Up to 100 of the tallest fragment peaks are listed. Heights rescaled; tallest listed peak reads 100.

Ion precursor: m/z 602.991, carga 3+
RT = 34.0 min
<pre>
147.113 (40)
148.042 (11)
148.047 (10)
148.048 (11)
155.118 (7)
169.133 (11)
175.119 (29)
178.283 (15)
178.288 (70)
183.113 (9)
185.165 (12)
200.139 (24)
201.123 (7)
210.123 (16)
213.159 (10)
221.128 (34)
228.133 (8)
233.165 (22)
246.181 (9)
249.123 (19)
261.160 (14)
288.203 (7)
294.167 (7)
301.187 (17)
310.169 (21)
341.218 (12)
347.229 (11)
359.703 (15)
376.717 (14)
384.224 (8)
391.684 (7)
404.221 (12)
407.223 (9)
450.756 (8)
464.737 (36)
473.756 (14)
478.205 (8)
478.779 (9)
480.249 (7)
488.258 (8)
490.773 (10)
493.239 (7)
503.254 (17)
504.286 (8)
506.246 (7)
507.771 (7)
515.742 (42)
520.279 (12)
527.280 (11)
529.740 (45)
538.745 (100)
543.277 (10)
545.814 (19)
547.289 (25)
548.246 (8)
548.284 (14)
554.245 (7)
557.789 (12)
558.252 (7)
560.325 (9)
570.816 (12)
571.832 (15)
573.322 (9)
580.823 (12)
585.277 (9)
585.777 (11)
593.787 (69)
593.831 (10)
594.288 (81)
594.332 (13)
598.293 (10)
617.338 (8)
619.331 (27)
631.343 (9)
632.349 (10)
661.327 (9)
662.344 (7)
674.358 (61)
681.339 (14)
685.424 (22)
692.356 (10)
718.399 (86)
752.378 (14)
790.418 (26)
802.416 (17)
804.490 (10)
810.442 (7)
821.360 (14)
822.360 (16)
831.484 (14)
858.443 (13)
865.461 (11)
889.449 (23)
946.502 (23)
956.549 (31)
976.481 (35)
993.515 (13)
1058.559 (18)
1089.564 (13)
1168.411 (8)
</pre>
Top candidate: RHPDLVISSQGSNQLR [confident, 99%]
PTMs: none | Formula: C75H127N27O25 | Monoisotopic mass: 1805.9496 Da | Matched intensity: 21% | Bond coverage: 11 of 15 | Protein: Protein translocase subunit SecD (secD, P0AG91) | Protein positions: 196-211 | Residues the ladder does not order: R1-H2, P3-D4, S12-Q14
Peak annotations: y_1 +R = 175.119; y_2 +L = 288.203; y_5 +SNQ = 617.338; y_6 +G = 674.358; y_7 +Q = 802.416; y_8 +S = 889.449; y_9 +S = 976.481; y_10 +I = 1089.564; b_2 +RH = 294.167; b_4 +PD = 506.246; b_5 +L = 619.331; b_5^2 = 310.169; b_6 +V = 718.399; b_6^2 = 359.703; b_7 +I = 831.484; b_8-H2O^2 = 450.756

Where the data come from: Sample species: Escherichia coli. The sample: run type: fraction series; strain: K12; material: affinity pull-down eluate from cell lysate; genotype: SPA-tagged rpoB; treatment: anti-FLAG pull-down, bait RpoB; extract: sulfo-SDA crosslinked tryptic peptides, peptide size exclusion fraction; fraction: SEC fraction 11. The digestion used trypsin. Recorded on Orbitrap Fusion Lumos.